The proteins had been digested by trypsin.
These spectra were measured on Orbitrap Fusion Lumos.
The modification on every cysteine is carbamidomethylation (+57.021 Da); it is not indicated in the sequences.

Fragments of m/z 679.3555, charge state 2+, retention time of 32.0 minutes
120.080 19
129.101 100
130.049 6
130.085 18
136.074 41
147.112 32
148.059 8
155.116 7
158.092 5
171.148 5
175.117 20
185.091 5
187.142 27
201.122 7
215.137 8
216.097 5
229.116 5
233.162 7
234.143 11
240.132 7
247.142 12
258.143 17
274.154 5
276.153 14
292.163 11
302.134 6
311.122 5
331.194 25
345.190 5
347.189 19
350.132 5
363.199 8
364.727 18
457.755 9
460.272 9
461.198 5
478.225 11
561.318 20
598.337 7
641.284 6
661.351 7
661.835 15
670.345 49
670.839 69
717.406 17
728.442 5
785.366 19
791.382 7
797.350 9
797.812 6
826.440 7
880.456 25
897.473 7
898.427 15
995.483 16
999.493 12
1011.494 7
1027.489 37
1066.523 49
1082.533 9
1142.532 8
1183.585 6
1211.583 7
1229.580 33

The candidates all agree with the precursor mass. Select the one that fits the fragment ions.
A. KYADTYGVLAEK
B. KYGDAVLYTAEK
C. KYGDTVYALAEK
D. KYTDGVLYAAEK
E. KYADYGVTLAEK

(E)
Matched b and y fragment ions: 11 for A, 7 for B, 9 for C, 7 for D and 14 for E.

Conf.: 99%
Identified fragments: 147.112 y1 | 276.153 y2 | 347.189 y3 | 460.272 y4 | 561.318 y5 | 717.406 y7 | 1066.523 y10 | 292.163 b2 | 363.199 b3 | 478.225 b4 | 641.284 b5 | 898.427 b8 | 1082.533 b10 | 1211.583 b11 | 129.101 y1-H2O | 130.085 y1-NH3 | 258.143 y2-H2O | 274.154 b2-H2O | 345.190 b3-H2O | 461.198 b4-NH3 | 1183.585 a11 | 670.345 precursor-H2O^2 | 670.839 precursor-NH3^2 | 187.142 int(TL-CO) | 201.122 int(VT) | 215.137 int(TL) | 350.132 int(YAD) | 136.074 immonium Y